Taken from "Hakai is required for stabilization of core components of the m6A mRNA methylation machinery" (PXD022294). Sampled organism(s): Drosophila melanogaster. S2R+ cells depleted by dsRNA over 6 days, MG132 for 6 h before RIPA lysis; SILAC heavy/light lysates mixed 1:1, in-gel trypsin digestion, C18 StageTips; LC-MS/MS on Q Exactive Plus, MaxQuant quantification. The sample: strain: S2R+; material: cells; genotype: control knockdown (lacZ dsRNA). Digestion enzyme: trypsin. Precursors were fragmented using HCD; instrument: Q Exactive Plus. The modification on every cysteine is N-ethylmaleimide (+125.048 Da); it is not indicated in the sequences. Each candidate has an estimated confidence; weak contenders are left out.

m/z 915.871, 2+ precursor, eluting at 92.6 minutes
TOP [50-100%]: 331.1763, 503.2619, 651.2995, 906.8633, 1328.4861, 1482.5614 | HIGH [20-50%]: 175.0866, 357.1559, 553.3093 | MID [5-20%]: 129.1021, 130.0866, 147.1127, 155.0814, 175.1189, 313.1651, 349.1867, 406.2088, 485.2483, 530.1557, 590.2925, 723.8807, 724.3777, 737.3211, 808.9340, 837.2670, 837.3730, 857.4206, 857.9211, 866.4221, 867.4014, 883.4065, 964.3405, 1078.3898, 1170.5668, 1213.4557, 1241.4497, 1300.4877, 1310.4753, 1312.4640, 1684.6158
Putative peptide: CEGDYRDNYSPGW[Oxidation]K (fairly high)
Chemical formula: C79H107N21O28S | Monoisotopic mass: 1829.7315 Da | Matched intensity: 73% | Backbone bonds with an ion: 9 of 13 | Order not shown by the fragments: C1-E2, G3-D4, Y5-D7
Fragment annotation: y1-H2O 129.1021 | y1-NH3 130.0866 | y1 147.1127 | int PG 155.0814 | y2-H2O 331.1763 | y2 349.1867 | int PGW[Oxidation] 357.1559 | y3 406.2088 | y4-H2O 485.2483 | y4 503.2619 | b4 530.1557 | y5 590.2925 | y10²⁺ 651.2995 | y12²⁺ 737.3211 | y7 867.4014 | precursor-H2O²⁺ 906.8633 | b7 964.3405 | b8 1078.3898 | a9 1213.4557 | b9 1241.4497 | a10 1300.4877 | b10-H2O 1310.4753 | b10 1328.4861 | b12 1482.5614